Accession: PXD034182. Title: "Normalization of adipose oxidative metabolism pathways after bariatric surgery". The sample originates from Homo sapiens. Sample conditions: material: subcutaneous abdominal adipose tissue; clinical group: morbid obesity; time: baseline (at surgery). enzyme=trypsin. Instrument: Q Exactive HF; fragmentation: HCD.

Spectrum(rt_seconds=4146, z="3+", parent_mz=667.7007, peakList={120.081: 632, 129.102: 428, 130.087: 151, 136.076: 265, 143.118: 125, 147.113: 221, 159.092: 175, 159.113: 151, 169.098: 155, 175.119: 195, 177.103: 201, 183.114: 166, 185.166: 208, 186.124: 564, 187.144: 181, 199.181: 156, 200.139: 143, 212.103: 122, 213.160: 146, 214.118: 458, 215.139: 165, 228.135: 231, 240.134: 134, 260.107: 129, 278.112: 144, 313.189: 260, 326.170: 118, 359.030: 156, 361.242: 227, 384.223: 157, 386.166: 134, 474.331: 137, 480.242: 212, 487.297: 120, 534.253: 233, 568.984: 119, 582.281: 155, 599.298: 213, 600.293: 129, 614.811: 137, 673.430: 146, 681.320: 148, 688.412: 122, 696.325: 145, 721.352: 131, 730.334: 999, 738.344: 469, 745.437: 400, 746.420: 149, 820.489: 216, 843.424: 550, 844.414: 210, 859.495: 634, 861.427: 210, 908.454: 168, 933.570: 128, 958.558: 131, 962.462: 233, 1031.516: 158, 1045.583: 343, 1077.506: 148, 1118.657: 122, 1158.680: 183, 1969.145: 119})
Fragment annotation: y1 (147.113) | y3 (361.242) | y4 (474.331) | y6 (688.412) | y7 (745.437) | y8 (859.495) | y9 (958.558) | y10 (1045.583) | y11 (1158.680) | b3 (260.107) | b6 (599.298) | b7 (730.334) | b8 (843.424) | y1-H2O (129.102) | y1-NH3 (130.087) | b6-NH3 (582.281) | internal-VNGD (386.166)
Candidate sequences: {"GMAKPNMIISVNGDVITIK": "99%"}
Modifications: none
Formula: C87H153N23O26S2
Share of listed intensity explained: 36%
Bond coverage: 12 of 18
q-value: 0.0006
From protein: Fatty acid-binding protein, adipocyte (FABP4, P15090)
Location: 35-53
Precursor neutral mass: 2000.080 Da
Residues the ladder does not order: G1-A3, K4-N6, D14-V15, T17-I18